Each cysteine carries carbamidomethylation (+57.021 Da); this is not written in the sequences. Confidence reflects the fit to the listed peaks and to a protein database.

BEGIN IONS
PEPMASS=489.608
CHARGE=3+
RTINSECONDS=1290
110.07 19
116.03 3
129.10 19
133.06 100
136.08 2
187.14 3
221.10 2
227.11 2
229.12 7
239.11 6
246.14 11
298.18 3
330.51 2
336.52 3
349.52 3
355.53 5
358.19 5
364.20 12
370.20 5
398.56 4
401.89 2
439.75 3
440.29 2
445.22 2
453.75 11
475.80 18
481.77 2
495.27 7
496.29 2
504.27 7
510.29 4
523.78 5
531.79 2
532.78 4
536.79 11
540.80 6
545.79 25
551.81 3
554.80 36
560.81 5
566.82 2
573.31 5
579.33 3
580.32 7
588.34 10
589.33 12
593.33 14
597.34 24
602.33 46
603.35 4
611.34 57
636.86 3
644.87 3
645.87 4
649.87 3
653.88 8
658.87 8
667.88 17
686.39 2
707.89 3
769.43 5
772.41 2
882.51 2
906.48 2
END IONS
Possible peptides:
1. SRNSKPVHTTILN | 0.99
Formula: C62H107N21O20
Monoisotopic mass: 1465.8001 Da
Share of listed intensity explained: 61%
Cleavages seen: 8 of 12
Source protein: Calcium/calmodulin-dependent protein kinase type II subunit alpha (CAMK2A, Q9UQM7)
Residues: 404-416
Precursor neutral mass: 1465.802 Da
Cleavage: one end was not made by the enzyme
Residues the ladder does not order: S1-S4, P6-V7
Fragment assignments:
y1	133.06
y2	246.14
b4	445.22
b5	573.31
b7	769.43
b8++	453.75
b9++	504.27
b10++	554.80
b11++	611.34
b12++	667.88
y1-NH3	116.03
y2-NH3	229.12
b2-NH3	227.11
b9-H2O++	495.27
b10-H2O++	545.79
b11-H2O++	602.33
b12-H2O++	658.87
int(HT-H2O)	221.10
int(HT)	239.11
imm. H	110.07

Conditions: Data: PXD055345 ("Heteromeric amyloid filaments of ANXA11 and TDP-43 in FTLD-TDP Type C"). Sample: Homo sapiens. Proteins were proteolysed with chymotrypsin. Peptides were fragmented with HCD and the spectra were recorded on Q Exactive Plus.